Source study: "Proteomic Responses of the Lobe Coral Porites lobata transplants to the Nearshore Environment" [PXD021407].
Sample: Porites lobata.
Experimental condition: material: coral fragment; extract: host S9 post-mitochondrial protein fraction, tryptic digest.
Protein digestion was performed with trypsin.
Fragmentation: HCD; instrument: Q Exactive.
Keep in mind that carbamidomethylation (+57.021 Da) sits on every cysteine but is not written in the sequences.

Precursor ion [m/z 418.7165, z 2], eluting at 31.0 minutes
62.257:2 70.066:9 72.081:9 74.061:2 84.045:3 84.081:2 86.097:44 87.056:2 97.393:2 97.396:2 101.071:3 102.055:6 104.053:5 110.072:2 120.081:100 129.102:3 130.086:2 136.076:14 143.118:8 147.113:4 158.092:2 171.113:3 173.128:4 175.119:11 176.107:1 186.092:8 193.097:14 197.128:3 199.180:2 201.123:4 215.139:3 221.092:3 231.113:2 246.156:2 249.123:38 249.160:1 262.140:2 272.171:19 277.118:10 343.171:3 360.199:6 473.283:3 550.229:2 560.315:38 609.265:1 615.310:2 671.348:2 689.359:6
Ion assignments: 84.045 [imm(E-H2O)], 86.097 [imm(L/I)], 87.056 [imm(N)], 102.055 [imm(E)], 120.081 [imm(F)], 158.092 [y1-NH3], 173.128 [int SL-CO], 175.119 [y1], 201.123 [int SL], 246.156 [y2], 249.123 [a2], 277.118 [b2], 343.171 [y3-NH3], 360.199 [y3], 473.283 [y4], 560.315 [y5], 671.348 [y6-H2O], 689.359 [y6]
ID: FESLNAR (prob. 0.99)
Calculated mass: 835.4188 Da
Intensity explained: 68%
Bonds covered: 6 of 6
Source protein: Heat shock protein 70 (PLOB_00027169, A0ABN8NR40)
Taxon: Porites lobata
Observed mass: 835.418 Da
Order not fixed by the main ion series: none